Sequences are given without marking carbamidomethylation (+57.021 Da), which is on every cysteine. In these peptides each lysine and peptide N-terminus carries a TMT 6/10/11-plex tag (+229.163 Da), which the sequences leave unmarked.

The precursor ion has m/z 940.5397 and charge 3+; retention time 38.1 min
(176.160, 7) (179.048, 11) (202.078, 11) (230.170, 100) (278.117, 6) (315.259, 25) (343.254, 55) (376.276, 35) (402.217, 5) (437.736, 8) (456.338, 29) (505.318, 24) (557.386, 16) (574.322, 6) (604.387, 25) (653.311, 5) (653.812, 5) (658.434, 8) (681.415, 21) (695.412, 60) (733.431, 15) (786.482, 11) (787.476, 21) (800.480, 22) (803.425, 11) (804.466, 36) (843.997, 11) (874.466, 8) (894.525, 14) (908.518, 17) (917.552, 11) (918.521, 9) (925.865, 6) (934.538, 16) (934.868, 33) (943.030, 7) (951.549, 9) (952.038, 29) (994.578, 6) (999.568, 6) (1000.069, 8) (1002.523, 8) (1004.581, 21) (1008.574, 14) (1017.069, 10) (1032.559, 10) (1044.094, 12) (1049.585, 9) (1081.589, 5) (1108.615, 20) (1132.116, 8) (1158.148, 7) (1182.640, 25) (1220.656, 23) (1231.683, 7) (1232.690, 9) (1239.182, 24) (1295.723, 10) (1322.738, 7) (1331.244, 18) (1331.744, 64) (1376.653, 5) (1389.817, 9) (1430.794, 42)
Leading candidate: IITTEMNKPISESIAEVEK [almost certain, 99%]
Elemental formula: C116[13C]12H218N25[15N]3O39S
Intensity explained: 77%
Bonds covered: 17 of 18
Precursor neutral mass: 2818.597 Da
Stretches of unproven order: P9-I10
Explained peaks:
- tag ion, 230.17
- b8++, 695.41
- b1+, 343.25
- y11+, 1430.79
- y5+, 804.47
- y1+, 376.28
- precursor-NH3+++, 934.87
- b13++, 952.04
- b2+, 456.34
- a1+, 315.26
- y3+, 604.39
- y17++, 1182.64
- y2+, 505.32
- y18++, 1239.18
- y9+, 1220.66
- b10++, 800.48
- y7+, 1004.58
- b5+, 787.48
- b16++, 1108.62
- b12++, 908.52
- precursor-H2O+++, 934.54
- b3+, 557.39
- y4+, 733.43
- b14++, 1008.57
- y12++, 894.53
- b15++, 1044.09
- y6+, 917.55
- b11++, 844.00
- y14++, 1017.07
- b7+, 1032.56
- y13++, 951.55
- b8+, 1389.82
- b6+, 918.52
- y16++, 1132.12
- b14-NH3++, 1000.07
- b4+, 658.43
- b13-H2O++, 943.03
- b17++, 1158.15
- b14-H2O++, 999.57
- y15++, 1081.59

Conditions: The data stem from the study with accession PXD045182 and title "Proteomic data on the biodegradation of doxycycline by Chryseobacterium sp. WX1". The sample was prepared from Chryseobacterium sp. P567. Conditions of this sample: strain: WX1; material: cells; time: 24 h; medium: doxycycline degradation medium. Proteolytic enzyme: trypsin. Instrument: Orbitrap Exploris 480, HCD.